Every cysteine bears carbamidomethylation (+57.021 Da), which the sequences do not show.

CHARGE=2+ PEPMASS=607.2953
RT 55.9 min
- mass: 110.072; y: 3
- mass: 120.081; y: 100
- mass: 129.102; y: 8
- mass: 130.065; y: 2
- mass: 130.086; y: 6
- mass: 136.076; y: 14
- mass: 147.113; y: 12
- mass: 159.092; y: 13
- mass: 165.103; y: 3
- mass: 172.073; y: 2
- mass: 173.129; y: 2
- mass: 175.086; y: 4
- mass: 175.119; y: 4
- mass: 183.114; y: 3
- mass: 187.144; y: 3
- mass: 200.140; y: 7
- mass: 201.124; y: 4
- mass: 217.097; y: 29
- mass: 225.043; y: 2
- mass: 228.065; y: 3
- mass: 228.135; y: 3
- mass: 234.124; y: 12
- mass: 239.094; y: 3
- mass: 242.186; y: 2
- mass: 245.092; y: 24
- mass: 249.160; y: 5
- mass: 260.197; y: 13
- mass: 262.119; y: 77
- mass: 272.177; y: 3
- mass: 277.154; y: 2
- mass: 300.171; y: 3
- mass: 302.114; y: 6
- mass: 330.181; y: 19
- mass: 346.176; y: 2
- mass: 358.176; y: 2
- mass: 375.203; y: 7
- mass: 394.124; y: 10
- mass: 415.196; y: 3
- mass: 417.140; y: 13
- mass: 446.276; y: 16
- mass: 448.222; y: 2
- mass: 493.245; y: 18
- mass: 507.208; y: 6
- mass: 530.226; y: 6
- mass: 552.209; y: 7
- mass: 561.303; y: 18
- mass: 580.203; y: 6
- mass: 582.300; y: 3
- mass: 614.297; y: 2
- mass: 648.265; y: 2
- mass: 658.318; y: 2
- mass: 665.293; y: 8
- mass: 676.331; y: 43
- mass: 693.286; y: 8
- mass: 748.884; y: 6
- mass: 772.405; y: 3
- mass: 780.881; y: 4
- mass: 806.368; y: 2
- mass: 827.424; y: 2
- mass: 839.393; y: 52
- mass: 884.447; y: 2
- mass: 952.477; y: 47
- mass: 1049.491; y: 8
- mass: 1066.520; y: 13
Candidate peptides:
1. FNLYDDWLK (high)
PTMs: none | Chemical formula: C59H80N12O16 | Calculated monoisotopic mass: 1212.5815 Da | Error: -4.5 ppm | Backbone bonds with an ion: 8 of 8 | From protein: Pre-mRNA-processing-splicing factor 8 (PRPF8, Q6P2Q9) | Organism: Homo sapiens | Measured neutral mass: 1212.576 Da
Marked peaks: 120.081 (Imm-F), 129.102 (y1-H2O), 130.086 (y1-NH3), 136.076 (Imm-Y), 147.113 (y1), 159.092 (Imm-W), 200.140 (internal NL-CO), 228.135 (internal NL), 234.124 (a2), 242.186 (y2-H2O), 245.092 (b2-NH3), 249.160 (internal LY-CO), 260.197 (y2), 262.119 (b2), 272.177 (internal WL-CO), 277.154 (internal LY), 300.171 (internal WL), 302.114 (internal DW), 358.176 (b3-NH3), 375.203 (b3), 394.124 (internal YDD), 415.196 (internal DWL), 417.140 (internal DDW), 446.276 (y3), 507.208 (internal LYDD), 530.226 (internal DDWL), 561.303 (y4), 580.203 (internal YDDW), 658.318 (y5-H2O), 676.331 (y5), 839.393 (y6), 952.477 (y7), 1066.520 (y8)

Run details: Biological source: Homo sapiens. The technique used to fragment the peptides was HCD.